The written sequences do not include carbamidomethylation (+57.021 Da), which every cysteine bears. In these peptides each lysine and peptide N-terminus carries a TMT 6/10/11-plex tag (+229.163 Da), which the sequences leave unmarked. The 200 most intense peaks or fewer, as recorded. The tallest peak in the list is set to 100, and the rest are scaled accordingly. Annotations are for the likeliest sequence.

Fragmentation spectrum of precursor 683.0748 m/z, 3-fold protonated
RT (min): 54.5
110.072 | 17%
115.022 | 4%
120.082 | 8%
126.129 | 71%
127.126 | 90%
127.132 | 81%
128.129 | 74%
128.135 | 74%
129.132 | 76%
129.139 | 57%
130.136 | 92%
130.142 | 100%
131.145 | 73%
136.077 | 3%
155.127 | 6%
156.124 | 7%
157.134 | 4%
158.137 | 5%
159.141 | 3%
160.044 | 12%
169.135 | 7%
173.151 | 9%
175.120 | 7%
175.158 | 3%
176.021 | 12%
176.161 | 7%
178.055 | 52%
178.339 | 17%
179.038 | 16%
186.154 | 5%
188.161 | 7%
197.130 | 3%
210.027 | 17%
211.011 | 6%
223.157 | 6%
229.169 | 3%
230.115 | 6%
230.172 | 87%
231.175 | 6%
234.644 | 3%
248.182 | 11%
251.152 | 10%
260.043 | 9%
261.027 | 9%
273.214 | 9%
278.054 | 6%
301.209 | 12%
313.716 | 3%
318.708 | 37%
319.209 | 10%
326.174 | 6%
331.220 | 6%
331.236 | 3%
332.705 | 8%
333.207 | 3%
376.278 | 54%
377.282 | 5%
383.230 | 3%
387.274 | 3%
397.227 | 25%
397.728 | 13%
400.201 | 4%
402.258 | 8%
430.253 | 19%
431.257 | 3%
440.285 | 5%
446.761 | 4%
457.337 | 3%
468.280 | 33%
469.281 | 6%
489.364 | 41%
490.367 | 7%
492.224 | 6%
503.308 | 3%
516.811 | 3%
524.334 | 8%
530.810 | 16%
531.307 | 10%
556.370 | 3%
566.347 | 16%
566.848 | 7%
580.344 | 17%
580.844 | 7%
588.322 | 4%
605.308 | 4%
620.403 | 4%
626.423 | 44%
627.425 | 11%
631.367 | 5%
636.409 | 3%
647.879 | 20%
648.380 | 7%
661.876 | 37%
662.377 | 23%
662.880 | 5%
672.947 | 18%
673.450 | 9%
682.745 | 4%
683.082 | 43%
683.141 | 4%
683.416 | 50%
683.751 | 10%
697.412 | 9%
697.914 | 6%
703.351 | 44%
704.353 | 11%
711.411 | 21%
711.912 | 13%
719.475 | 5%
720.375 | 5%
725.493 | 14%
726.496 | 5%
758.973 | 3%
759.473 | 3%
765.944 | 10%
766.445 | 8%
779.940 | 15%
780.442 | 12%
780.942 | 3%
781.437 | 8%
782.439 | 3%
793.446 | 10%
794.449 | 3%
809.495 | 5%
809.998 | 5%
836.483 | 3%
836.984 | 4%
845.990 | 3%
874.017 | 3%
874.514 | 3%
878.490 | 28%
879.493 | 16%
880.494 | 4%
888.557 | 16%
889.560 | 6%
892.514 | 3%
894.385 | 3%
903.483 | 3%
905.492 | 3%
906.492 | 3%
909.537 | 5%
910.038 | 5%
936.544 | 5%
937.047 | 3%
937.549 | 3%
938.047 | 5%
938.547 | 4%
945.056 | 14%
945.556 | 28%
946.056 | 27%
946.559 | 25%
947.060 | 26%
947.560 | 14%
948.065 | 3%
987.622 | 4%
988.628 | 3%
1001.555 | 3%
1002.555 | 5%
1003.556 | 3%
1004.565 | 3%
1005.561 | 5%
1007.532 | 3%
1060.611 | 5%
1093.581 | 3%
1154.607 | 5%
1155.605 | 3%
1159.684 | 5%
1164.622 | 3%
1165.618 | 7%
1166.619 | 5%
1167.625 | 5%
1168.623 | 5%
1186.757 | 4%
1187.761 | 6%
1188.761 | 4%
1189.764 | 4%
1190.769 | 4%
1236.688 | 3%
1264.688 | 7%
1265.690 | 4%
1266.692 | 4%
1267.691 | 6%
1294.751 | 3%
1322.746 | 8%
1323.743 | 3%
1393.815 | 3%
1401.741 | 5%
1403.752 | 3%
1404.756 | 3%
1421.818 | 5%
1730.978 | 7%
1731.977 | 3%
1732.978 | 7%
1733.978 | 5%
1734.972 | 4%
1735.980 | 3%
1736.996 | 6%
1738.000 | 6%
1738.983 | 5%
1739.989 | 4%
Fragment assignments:
376.28 y1 +K
489.36 y2 +L
626.42 y3 +H
313.72 y3++
725.49 y4 +V
888.56 y5 +Y
987.62 y6 +V
672.95 y7++ +K
758.97 y9++ +GD
809.50 y10++ +T
874.02 y11++ +E
301.21 b1 +A
430.25 b2 +E
588.32 b4 +TG
703.35 b5 +D
1060.61 b6 +K
530.81 b6++
1159.68 b7 +V
580.34 b7++
1322.75 b8 +Y
661.88 b8++
1421.82 b9 +V
711.41 b9++
779.94 b10++ +H
836.48 b11++ +L
273.21 a1
402.26 a2
503.31 a3
1294.75 a8
1393.82 a9
683.08 p+++
400.20 int(YVH)
620.40 int(KVY)
631.37 int(TGDK)
719.48 int(KVYV)
110.07 H immonium
136.08 Y immonium
230.17 intact tag
126.13 reporter
127.13 reporter
127.13 reporter
128.13 reporter
128.14 reporter
129.13 reporter
129.14 reporter
130.14 reporter
130.14 reporter
131.15 reporter
231.18 intact tag M+1
377.28 y1 M+1
431.26 b2 M+1
490.37 y2 M+1
531.31 b6++ M+1
580.84 b7++ M+1
627.43 y3 M+1
662.38 b8++ M+1
662.88 b8++ M+2
673.45 y7++ M+1
683.42 p+++ M+1
683.75 p+++ M+2
704.35 b5 M+1
711.91 b9++ M+1
726.50 y4 M+1
759.47 y9++ M+1
780.44 b10++ M+1
780.94 b10++ M+2
810.00 y10++ M+1
836.98 b11++ M+1
874.51 y11++ M+1
889.56 y5 M+1
988.63 y6 M+1
1323.74 b8 M+1
First choice: AETGDKVYVHLK (firm)
Modifications: only the fixed ones
Molecular formula: C85[13C]12H158N19[15N]3O25
Theoretical neutral mass: 2046.2082 Da
Share of listed intensity explained: 62%
Bonds covered: 11 of 11
From protein: Ceruloplasmin (CP, P00450)
Organism: Homo sapiens
Observed mass: 2046.203 Da
Order not shown by the fragments: none

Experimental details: Organisms in this study: Homo sapiens and Rattus norvegicus. The protease used was trypsin. The measurements used Orbitrap Fusion Lumos as the mass spectrometer and HCD for fragmentation.